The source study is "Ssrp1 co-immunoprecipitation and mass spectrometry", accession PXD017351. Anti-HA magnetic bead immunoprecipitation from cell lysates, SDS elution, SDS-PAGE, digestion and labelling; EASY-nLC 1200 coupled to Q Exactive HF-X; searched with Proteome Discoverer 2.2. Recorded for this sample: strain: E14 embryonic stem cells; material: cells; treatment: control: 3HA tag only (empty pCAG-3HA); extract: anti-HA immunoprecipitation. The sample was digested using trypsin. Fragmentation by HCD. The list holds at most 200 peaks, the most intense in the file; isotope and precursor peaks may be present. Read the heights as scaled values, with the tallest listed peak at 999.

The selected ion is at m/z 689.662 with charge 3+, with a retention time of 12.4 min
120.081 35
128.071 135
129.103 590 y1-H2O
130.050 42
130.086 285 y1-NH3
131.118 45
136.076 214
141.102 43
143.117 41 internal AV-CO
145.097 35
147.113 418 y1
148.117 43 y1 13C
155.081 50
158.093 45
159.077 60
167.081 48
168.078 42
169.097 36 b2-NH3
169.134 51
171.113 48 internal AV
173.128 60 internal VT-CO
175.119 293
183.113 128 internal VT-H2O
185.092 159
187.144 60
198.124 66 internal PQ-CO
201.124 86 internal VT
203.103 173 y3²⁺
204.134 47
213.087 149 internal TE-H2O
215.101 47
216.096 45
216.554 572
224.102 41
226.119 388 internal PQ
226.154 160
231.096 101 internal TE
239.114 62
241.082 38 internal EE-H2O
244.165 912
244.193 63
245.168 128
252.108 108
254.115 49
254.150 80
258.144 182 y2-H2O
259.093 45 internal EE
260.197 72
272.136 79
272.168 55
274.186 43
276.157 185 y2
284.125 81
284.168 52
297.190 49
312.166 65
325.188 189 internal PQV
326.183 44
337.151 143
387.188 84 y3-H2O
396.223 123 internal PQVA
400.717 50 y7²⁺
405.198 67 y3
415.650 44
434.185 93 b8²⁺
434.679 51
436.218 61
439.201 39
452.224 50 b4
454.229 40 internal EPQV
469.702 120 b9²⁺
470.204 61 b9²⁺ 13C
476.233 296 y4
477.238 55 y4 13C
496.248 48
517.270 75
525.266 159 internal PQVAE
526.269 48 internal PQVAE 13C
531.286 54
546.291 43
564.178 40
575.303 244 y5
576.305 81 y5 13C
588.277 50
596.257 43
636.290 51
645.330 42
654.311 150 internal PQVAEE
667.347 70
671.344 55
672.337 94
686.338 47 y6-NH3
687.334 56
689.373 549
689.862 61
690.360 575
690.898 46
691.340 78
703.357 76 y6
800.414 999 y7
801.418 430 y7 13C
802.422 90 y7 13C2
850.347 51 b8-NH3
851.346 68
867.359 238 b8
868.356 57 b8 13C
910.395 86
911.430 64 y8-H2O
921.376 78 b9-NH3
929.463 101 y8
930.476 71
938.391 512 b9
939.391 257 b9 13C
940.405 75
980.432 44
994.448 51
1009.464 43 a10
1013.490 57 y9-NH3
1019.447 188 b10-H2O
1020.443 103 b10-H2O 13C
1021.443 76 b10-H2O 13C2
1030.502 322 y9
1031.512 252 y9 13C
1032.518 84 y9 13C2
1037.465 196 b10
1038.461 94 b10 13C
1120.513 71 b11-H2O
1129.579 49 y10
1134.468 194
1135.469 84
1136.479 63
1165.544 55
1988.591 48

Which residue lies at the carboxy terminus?
Lysine (K).

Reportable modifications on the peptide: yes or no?
No modification to report.

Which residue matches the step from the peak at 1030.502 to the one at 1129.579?
Measured gap 99.077 versus residue mass 99.068: a match to valine (V).

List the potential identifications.
KGHEENGDAVTEPQVAEEK
Confidence: 0.99
Other possibilities: n/a

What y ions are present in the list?
y1, y2, y3, y4, y5, y6, y7, y8, y9 and y10.

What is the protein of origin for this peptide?
ATP-binding cassette sub-family F member 2 (Abcf2, Q99LE6), residues 25 to 43.